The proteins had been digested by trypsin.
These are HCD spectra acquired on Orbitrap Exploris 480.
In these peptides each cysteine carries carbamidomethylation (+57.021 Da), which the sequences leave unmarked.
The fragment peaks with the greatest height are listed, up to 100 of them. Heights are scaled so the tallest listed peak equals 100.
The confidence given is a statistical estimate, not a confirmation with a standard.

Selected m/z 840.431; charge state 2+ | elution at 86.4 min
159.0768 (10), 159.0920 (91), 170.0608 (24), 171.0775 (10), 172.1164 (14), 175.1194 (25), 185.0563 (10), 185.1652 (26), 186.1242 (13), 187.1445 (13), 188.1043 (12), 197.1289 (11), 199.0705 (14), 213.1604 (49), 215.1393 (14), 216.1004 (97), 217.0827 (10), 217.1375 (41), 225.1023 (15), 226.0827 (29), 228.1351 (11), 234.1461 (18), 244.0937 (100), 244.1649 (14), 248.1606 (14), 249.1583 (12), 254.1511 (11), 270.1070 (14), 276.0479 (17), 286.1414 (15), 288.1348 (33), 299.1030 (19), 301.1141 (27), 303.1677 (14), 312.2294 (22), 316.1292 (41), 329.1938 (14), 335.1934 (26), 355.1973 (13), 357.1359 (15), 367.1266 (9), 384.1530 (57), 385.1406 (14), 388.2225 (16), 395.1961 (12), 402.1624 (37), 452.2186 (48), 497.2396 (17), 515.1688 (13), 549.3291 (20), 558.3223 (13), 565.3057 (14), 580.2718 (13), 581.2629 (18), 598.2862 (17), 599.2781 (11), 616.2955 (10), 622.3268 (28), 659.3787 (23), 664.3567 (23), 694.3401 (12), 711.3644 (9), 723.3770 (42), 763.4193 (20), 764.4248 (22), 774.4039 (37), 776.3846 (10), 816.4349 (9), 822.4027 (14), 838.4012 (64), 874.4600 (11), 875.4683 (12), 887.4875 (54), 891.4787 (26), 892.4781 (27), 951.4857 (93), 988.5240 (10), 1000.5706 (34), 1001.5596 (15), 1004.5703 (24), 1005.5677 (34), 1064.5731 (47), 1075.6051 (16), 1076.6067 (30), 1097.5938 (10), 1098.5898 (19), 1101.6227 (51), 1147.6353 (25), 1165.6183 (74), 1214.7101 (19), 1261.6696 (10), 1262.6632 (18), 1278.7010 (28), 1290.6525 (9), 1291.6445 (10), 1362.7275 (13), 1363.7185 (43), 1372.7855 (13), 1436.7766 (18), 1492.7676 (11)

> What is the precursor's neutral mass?
The value is 1678.847 Da, the product of (m/z − 1.00728) and 2.

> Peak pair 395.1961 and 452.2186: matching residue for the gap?
The difference is 57.0225, which corresponds to glycine (G), residue mass 57.0215.

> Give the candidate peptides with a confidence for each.
NEGTLTIIDTGIGM(ox)TK (confidence 99%)

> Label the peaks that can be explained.
b2	244.0937
a2	216.1004
y9	951.4857
y11	1165.6183
y8	838.4012
b4-18	384.1530
y9-64	887.4875
y11-64	1101.6227
y4	452.2186
y10	1064.5731
y7	723.3770
b4	402.1624
y15-18^2+	774.4039
y10-64	1000.5706
b2-18	226.0827
y12	1278.7010
y6	622.3268
b3	301.1141
y7-64	659.3787
y12-64	1214.7101
y14	1436.7766
b6-18	598.2862
b5-18	497.2396
y4-64	388.2225
y2	248.1606
y5	565.3057
b4-17	385.1406
y13-17	1362.7275
y3	395.1961
b6-17	599.2781
internal-GIG	228.1351
b6	616.2955
y12-17	1261.6696
b7-18	711.3644